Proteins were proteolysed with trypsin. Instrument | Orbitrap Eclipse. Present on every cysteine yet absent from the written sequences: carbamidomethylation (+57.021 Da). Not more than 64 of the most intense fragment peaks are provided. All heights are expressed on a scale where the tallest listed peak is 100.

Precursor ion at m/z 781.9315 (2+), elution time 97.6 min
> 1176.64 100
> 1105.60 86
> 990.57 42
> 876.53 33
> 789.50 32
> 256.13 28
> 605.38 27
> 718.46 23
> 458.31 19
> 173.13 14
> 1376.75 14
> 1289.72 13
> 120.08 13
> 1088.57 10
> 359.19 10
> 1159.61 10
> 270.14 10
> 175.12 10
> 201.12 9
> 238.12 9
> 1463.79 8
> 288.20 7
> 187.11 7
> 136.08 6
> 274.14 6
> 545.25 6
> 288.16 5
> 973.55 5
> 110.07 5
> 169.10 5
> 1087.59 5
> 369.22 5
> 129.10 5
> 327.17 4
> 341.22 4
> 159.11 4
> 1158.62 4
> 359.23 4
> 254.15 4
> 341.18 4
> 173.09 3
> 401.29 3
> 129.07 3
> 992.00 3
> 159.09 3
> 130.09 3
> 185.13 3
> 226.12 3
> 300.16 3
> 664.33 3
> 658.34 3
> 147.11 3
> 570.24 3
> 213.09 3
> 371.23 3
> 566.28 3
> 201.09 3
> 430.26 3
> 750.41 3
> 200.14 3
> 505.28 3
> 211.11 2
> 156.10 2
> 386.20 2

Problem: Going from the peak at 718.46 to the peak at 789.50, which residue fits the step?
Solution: The residue mass of alanine (A) is 71.04, which matches the gap of 71.04.

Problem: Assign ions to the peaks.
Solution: immonium F 120.08, a_2 159.11, b_2-H2O 169.10, internal SL-CO 173.13, y_1 175.12, internal LA 185.13, b_2 187.11, internal SL 201.12, b_3-H2O 256.13, internal SSL-H2O 270.14, b_3 274.14, internal SSL 288.16, y_2 288.20, internal LAD 300.16, internal SSLA 359.19, b_4-H2O 369.22, y_3 401.29, y_4 458.31, y_5 605.38, y_6 718.46, y_7 789.50, y_8 876.53, y_9-NH3 973.55, y_9 990.57, y_10-H2O 1087.59, y_10-NH3 1088.57, y_10 1105.60, y_11-H2O 1158.62, y_11-NH3 1159.61, y_11 1176.64, y_12 1289.72, y_13 1376.75, y_14 1463.79

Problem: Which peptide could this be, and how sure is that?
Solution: VSSLADNSALFGLLR
Match confidence: 0.99

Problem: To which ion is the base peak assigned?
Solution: m/z 1176.64 is y_11: the last 11 residues (ADNSALFGLLR), charge 1+.